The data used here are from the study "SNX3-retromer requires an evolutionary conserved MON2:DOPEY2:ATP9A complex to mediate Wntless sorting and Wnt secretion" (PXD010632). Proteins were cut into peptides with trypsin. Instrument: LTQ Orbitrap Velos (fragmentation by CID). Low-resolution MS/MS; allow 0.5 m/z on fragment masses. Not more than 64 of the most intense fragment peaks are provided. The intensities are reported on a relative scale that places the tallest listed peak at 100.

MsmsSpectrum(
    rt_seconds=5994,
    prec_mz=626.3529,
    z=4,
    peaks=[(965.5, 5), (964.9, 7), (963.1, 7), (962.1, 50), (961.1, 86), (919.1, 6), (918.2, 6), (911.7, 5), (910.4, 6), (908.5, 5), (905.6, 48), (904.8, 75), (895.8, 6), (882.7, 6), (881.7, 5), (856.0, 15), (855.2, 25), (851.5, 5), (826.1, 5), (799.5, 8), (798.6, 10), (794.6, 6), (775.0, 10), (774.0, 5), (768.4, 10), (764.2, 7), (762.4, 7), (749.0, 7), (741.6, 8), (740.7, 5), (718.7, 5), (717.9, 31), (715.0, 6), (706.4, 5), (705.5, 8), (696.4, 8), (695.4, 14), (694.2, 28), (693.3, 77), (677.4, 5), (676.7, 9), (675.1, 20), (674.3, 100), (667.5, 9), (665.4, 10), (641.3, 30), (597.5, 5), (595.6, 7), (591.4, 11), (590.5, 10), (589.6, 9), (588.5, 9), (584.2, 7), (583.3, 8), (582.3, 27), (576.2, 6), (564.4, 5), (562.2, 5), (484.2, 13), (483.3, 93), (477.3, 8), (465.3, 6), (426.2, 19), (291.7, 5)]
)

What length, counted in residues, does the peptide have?
A total of 23 residues.

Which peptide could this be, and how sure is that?
  VLEDSDLK[+4.0251]K[+4.0251]SDIDEIVLVGGSTR[+6.0201] - secure

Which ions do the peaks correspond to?
674.3 b18^3; 483.3 y5; 961.1 b17^2; 693.3 b19^3; 904.8 b16^2; 641.3 b17^3 or b6-H2O; 582.3 y6; 855.2 b15^2; 426.2 y4; 695.4 y7; 484.2 y5 13C; 775.0 b22^3; 798.6 b14^2; 667.5 b12-H2O^2; 676.7 b12^2; 583.3 y6 13C; 696.4 y7 13C; 794.6 y8; 465.3 y5-H2O; 291.7 y6^2; 677.4 y7-H2O

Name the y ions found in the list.
y4, y5, y6, y7 and y8.

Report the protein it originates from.
Endoplasmic reticulum chaperone BiP (HSPA5, P11021), residues 345 to 367.

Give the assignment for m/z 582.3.
You are looking at y6 at m/z 582.3, which corresponds to the last 6 residues (VGGSTR), charge 1+.